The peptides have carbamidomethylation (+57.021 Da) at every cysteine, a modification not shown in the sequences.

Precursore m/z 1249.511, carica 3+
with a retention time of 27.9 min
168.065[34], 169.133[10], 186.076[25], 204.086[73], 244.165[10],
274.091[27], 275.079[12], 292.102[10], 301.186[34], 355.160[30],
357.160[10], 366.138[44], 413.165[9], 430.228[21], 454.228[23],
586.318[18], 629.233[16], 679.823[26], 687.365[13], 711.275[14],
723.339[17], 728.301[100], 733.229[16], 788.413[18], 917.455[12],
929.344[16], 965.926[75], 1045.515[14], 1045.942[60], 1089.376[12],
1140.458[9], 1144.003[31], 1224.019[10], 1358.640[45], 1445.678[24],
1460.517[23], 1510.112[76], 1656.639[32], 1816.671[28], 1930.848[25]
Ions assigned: b7 at 728.301, y28^2 at 1510.112, y19^2 at 965.926, y20^2 at 1045.942, y13 at 1358.640, y3 at 301.186, b15 at 1656.639, y22^2 at 1144.003, internal PGAE at 355.160, b16 at 1816.671, y13^2 at 679.823, y19 at 1930.848, y14 at 1445.678, internal PGAEV at 454.228, b13 at 1460.517, y4 at 430.228, y6 at 586.318, y8 at 788.413, y14^2 at 723.339, b6 at 629.233, internal PEGECC at 733.229, y10 at 1045.515, b7-17 at 711.275, y7 at 687.365, y9 at 917.455, b2 at 275.079, internal CPV at 357.160, y2 at 244.165, y23^2 at 1224.019, internal PEGE at 413.165, b11 at 1140.458
Match: NCPGAEVPEGECCPVCPDGSESPTDQETTGVEGPK (99%)
Modifications: only the fixed ones
Formula: C149H232N42O63S4
Backbone bonds with an ion: 18 of 34
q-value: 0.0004
Neutral mass: 3745.511 Da
Order taken from the database: N1-C2, P3-E6, P8-E11, P14-V15, P17-E21, P23-D25, G30-V31, P34-K35

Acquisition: The proteins underwent trypsin digestion. The method of fragmentation was HCD.